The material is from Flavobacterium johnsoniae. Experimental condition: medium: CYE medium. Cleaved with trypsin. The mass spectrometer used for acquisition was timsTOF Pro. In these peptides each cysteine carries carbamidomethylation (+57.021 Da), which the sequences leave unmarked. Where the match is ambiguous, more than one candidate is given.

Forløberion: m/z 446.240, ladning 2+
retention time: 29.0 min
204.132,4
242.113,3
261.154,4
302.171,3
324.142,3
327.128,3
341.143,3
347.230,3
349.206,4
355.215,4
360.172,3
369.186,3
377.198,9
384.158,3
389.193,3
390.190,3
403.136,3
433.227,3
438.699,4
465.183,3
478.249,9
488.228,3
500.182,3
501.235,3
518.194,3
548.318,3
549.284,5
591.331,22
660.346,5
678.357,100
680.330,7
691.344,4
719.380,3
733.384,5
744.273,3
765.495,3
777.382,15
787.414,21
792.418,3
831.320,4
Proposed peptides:
1. NVSITMAR | almost certain
Modified residues: none
Elemental formula: C36H66N12O12S
Calculated mass: 890.4644 Da
Explained intensity: 51%
Cleavages seen: 4 of 7
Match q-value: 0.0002
Protein match: Phosphate acetyltransferase (SAMN05444388_10446, A0A1M5M4L0)
Species: Flavobacterium johnsoniae
Measured neutral mass: 890.465 Da
Fragment ions:
204.132,4 [n/a]
242.113,3 [n/a]
261.154,4 [n/a]
302.171,3 [int SIT]
324.142,3 [n/a]
327.128,3 [n/a]
341.143,3 [n/a]
347.230,3 [n/a]
349.206,4 [n/a]
355.215,4 [n/a]
360.172,3 [y3-NH3]
369.186,3 [n/a]
377.198,9 [y3]
384.158,3 [n/a]
389.193,3 [n/a]
390.190,3 [n/a]
403.136,3 [n/a]
433.227,3 [n/a]
438.699,4 [n/a]
465.183,3 [n/a]
478.249,9 [y4]
488.228,3 [n/a]
500.182,3 [n/a]
501.235,3 [n/a]
518.194,3 [n/a]
548.318,3 [n/a]
549.284,5 [n/a]
591.331,22 [y5]
660.346,5 [y6-H2O]
678.357,100 [y6]
680.330,7 [n/a]
691.344,4 [n/a]
719.380,3 [n/a]
733.384,5 [n/a]
744.273,3 [n/a]
765.495,3 [n/a]
777.382,15 [n/a]
787.414,21 [n/a]
792.418,3 [n/a]
831.320,4 [n/a]